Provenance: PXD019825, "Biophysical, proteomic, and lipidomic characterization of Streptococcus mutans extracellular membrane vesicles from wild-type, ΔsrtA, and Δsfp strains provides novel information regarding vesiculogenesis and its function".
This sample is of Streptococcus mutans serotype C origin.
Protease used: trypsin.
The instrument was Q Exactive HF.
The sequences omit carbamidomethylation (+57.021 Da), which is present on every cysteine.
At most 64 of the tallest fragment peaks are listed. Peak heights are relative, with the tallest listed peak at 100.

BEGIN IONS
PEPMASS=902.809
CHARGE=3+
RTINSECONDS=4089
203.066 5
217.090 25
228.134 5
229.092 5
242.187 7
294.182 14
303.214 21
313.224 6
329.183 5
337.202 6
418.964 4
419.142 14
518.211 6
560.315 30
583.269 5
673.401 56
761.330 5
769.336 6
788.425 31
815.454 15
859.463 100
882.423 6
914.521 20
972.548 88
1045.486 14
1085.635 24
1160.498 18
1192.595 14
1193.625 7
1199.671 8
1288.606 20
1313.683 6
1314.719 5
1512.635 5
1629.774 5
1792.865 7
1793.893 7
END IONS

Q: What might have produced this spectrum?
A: LKATNSSLVYDSNNNLIADLGAEKR 99%

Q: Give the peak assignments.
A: 859.463 y8 | 972.548 y9 | 673.401 y6 | 788.425 y7 | 560.315 y5 | 1085.635 y10 | 303.214 y2 | 914.521 b9 | 815.454 b8 | 1199.671 y11 | 1792.865 y16 | 242.187 b2 | 337.202 y6^2 | 313.224 b3 | 228.134 int. NL | 229.092 int. NN | 329.183 int. AEK
Another precursor seems to contribute: DSTDVKDYIADSSDFK (2+, m/z 903.41): 203.066 b2 | 294.182 y2 | 419.142 b4 | 518.211 b5 | 583.269 y5 | 761.330 b7 | 769.336 y7 | 882.423 y8 | 1045.486 y9 | 1288.606 y11 | 1512.635 b14